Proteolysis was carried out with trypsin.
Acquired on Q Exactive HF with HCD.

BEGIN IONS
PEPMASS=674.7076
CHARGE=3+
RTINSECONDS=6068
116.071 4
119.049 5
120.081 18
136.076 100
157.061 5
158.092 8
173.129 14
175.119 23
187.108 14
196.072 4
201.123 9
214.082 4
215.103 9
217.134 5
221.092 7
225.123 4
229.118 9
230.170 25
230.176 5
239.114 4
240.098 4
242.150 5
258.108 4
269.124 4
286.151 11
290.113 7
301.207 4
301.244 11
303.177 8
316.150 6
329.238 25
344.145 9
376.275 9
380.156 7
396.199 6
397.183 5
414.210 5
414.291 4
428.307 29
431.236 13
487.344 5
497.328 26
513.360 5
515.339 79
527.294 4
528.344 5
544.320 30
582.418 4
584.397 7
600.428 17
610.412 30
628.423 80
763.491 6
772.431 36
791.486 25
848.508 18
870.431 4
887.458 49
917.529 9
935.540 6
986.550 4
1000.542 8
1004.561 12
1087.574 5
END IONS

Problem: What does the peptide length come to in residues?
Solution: 16 residues in total.

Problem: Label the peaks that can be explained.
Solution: {"imm Y": 136.08, "y1-NH3": 158.09, "internal SI-CO": 173.13, "y1": 175.12, "internal VS": 187.11, "internal SI": 201.12, "internal DV": 215.10, "internal YG": 221.09, "internal ID": 229.12, "whole tag": 230.17, "internal LQ": 242.15, "y2-NH3": 286.15, "a1": 301.24, "y2": 303.18, "internal SID": 316.15, "b1": 329.24, "internal DVE": 344.15, "y3-NH3": 414.21, "b2": 428.31, "y3": 431.24, "a3": 487.34, "b3-H2O": 497.33, "b3": 515.34, "y4-NH3": 527.29, "y4": 544.32, "a4": 600.43, "b4-H2O": 610.41, "b4": 628.42, "a5": 763.49, "y6": 772.43, "b5": 791.49, "b6": 848.51, "y7-NH3": 870.43, "y7": 887.46, "b7-H2O": 917.53, "b7": 935.54, "y8": 1000.54, "b8-H2O": 1004.56, "y9": 1087.57}

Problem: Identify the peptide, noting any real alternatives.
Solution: [TMT6plex]-VVSIYGSSIDVELQQR - 99%

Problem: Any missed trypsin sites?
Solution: No missed cleavages.

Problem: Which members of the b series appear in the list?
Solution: b1, b2, b3, b4, b5, b6 and b7.

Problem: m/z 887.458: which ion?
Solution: m/z 887.458: y7, the last 7 residues (DVELQQR), charge 1+.

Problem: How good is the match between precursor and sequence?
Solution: Theory gives m/z 674.7071; the error is then +0.7 ppm.